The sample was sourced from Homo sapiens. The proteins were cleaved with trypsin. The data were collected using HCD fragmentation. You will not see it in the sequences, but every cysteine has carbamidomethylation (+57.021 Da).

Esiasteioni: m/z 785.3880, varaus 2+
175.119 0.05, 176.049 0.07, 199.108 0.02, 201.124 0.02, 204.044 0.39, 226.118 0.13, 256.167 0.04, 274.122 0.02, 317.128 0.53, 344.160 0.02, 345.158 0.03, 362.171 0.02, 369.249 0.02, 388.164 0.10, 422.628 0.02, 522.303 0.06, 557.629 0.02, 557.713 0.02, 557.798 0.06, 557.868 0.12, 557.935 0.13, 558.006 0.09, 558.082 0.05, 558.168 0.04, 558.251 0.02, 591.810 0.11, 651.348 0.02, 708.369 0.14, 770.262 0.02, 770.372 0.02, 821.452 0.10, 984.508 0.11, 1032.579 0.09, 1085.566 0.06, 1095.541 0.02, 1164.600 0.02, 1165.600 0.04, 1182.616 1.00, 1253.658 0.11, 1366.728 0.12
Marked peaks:
m/z 175.12: y(1)
m/z 176.05: a(1)
m/z 199.11: int. PT
m/z 201.12: int. SL
m/z 204.04: b(1)
m/z 317.13: b(2)
m/z 344.16: int. PTY-H2O
m/z 362.17: int. PTY
m/z 388.16: b(3)
m/z 522.30: y(4)
m/z 591.81: y(10)(2+)
m/z 651.35: y(5)
m/z 708.37: y(6)
m/z 821.45: y(7)
m/z 984.51: y(8)
m/z 1085.57: y(9)
m/z 1164.60: y(10)-H2O
m/z 1165.60: y(10)-NH3
m/z 1182.62: y(10)
m/z 1253.66: y(11)
m/z 1366.73: y(12)
Putative peptide: (carb)-CLAPTYLGEFSLR [secure]
Molecular formula: C70H108N18O21S
Precursor error: -2.7 ppm
Matched intensity: 77%
Backbone bonds with an ion: 10 of 12
From protein: Deoxyhypusine synthase (DHPS, P49366)
Species: Homo sapiens
Precursor neutral mass: 1568.761 Da